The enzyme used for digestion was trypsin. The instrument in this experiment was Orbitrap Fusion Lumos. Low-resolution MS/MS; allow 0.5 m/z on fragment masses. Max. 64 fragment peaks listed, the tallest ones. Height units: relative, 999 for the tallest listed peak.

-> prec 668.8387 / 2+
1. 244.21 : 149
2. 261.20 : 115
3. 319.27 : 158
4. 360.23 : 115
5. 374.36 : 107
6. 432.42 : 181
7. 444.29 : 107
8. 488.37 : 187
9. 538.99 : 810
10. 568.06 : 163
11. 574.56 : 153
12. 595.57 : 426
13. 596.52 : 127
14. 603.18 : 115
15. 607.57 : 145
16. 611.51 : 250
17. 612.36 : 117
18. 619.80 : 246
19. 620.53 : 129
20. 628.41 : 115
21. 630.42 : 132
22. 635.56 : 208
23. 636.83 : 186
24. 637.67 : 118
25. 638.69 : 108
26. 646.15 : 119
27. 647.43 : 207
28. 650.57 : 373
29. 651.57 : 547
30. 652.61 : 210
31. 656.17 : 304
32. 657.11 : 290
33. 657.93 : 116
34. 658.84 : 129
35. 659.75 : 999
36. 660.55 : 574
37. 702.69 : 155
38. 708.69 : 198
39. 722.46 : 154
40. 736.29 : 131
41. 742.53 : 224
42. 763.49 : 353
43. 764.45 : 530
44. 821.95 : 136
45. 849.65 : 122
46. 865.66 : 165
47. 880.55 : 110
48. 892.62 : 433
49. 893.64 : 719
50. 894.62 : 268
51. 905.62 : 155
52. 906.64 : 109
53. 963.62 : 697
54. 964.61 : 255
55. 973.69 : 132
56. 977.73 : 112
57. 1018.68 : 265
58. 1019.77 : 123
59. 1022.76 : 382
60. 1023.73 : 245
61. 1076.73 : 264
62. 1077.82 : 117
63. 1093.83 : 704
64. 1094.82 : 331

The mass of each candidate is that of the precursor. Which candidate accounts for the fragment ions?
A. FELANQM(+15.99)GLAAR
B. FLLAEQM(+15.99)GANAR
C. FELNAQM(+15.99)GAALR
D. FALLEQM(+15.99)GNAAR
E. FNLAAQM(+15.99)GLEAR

FLLAEQM(+15.99)GANAR, choice B.

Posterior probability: 99%
Fragment assignments:
y3: 360.23
y5: 488.37
y6: 635.56
y7: 763.49
y8: 892.62
y9: 963.62
y10: 1076.73
y10 2+: 538.99
y11 2+: 595.57
b2: 261.20
b3: 374.36
b5: 574.56
b6: 702.69
b7: 849.65
b9: 977.73
parent-H2O 2+: 659.75
y9 13C: 964.61
y10 13C: 1077.82